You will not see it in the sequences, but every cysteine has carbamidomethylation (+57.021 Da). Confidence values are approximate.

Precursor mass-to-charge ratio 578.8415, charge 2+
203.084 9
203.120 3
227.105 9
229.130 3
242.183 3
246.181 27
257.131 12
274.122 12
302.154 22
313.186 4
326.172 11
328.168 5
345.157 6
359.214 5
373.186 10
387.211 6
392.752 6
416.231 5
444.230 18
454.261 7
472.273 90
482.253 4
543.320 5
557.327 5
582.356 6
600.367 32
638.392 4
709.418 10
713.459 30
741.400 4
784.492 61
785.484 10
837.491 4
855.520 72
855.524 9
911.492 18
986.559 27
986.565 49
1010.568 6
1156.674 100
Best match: AVMAAIKPEVK
How sure: 0.99
Modifications: none; Error: -0.1 ppm; Explained intensity: 73%; Bonds covered: 9 of 10; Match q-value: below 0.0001; Stretches of unproven order: P8-E9
Peak identities:
- int. MA, 203.08
- int. IK, 242.18
- y2, 246.18
- int. MAA, 274.12
- b3, 302.15
- int. PEV, 326.17
- b4, 373.19
- y7^2, 392.75
- a5, 416.23
- b5, 444.23
- y4-18, 454.26
- y4, 472.27
- y10^2, 543.32
- y5-18, 582.36
- y5, 600.37
- y6, 713.46
- y7, 784.49
- y8, 855.52
- b9, 911.49
- y9, 986.57
- b10, 1010.57
- precursor, 1156.67

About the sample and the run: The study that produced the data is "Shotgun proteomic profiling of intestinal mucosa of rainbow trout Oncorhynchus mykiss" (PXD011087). The sample under study is from Oncorhynchus mykiss. Sample conditions: material: posterior intestinal mucosa; treatment: Yersinia ruckeri biotype 2 (A7959-11) bath exposure; time: 3 days post exposure; extract: FASP tryptic digest. Proteolysis: trypsin. MS used: TripleTOF 5600.